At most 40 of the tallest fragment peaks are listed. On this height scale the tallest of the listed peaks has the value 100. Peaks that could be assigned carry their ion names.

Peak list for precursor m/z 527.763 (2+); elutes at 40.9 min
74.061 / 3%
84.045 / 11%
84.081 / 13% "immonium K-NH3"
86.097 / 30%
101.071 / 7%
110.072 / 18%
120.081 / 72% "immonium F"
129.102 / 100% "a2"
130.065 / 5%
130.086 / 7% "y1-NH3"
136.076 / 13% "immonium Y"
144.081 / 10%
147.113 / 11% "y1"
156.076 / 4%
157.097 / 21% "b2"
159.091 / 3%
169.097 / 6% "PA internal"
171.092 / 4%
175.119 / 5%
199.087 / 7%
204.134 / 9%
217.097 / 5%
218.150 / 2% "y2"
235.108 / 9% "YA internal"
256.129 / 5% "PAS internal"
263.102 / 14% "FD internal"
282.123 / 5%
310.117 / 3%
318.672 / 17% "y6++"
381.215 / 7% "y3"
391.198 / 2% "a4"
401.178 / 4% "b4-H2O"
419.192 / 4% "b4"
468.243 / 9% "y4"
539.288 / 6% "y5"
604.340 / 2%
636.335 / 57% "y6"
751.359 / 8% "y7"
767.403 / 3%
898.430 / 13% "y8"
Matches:
* GVFDPASYAK | almost certain, 99%
Mods: none; Molecular formula: C49H71N11O15; Calculated mass: 1053.5131 Da; Intensity explained: 75%; Backbone bonds with an ion: 8 of 9; Protein: Large ribosomal subunit protein eL22A (RPL22A, P05749); Neutral mass: 1053.511 Da; Specificity: one end was not made by the enzyme; Order taken from the database: G1-V2

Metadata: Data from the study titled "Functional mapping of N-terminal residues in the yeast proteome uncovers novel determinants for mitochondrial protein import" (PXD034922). In terms of species, the sample is from Saccharomyces cerevisiae. Recorded for this sample: strain: BY4741; material: cells; genotype: ARD1-protein A tagged; treatment: bait Ard1p (NatA); extract: IgG affinity purification of translating ribosomes (sel-TRAP). Proteins were proteolysed with trypsin. Run on Q Exactive, fragmented with HCD.